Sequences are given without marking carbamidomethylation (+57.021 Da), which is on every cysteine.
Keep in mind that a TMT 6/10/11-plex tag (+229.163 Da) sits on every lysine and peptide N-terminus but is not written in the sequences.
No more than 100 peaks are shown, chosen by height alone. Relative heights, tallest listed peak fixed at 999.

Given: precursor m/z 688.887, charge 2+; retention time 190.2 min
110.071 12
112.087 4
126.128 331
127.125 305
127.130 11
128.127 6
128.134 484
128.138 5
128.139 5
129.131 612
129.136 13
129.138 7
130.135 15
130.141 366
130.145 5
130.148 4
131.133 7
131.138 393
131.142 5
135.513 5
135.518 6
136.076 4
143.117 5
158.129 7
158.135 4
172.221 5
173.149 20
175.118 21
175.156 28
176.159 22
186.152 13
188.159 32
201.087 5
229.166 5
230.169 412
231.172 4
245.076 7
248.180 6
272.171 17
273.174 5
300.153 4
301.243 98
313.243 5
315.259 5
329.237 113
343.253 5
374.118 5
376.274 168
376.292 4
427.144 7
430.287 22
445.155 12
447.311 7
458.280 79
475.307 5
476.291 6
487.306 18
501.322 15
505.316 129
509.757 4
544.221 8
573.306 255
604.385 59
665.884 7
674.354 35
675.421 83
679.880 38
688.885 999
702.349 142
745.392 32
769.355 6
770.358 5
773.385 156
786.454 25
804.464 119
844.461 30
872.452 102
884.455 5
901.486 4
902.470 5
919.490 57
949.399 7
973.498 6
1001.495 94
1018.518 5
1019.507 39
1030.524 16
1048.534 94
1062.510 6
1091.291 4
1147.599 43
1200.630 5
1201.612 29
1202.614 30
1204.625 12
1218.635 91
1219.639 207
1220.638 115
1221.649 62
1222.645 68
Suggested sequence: VEDEAVEK, 0.99
Formula: C54[13C]8H103N11[15N]2O21 | Intensity explained: 85% | Protein: Uncharacterized protein (CHLRE_11g482001v5, A0A2K3D8S7) | Residues: 265-272
Fragment ions:
mz,ion
376.27,y1 +K
505.32,y2 +E
604.39,y3 +V
675.42,y4 +A
804.46,y5 +E
919.49,y6 +D
1048.53,y7 +E
329.24,b1 +V
458.28,b2 +E
573.31,b3 +D
702.35,b4 +E
773.39,b5 +A
872.45,b6 +V
1001.50,b7 +E
487.31,y2-H2O
786.45,y5-H2O
901.49,y6-H2O
902.47,y6-NH3
1030.52,y7-H2O
301.24,a1
430.29,a2
674.35,a4
745.39,a5
844.46,a6
973.50,a7
679.88,parent-H2O++
688.89,parent++
201.09,internal EA
245.08,internal ED
300.15,internal EAV
374.12,internal EDE
445.16,internal EDEA
230.17,cleaved tag
126.13,reporter
127.13,reporter
127.13,reporter
128.13,reporter
128.13,reporter
128.14,reporter
128.14,reporter
129.13,reporter
129.14,reporter
129.14,reporter
130.14,reporter
130.14,reporter
130.15,reporter
130.15,reporter
131.13,reporter
131.14,reporter
131.14,reporter
231.17,cleaved tag M+1

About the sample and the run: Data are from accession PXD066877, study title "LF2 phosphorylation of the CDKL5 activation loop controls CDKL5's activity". In terms of species, the sample is from Chlamydomonas reinhardtii. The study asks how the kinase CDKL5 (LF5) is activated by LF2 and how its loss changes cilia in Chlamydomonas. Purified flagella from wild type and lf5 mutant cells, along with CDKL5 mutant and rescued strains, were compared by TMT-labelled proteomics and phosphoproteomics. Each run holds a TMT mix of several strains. Sample conditions: method: TMT 6-plex, Q Exactive Plus. Proteolysis was carried out with trypsin. The spectra were recorded with HCD fragmentation.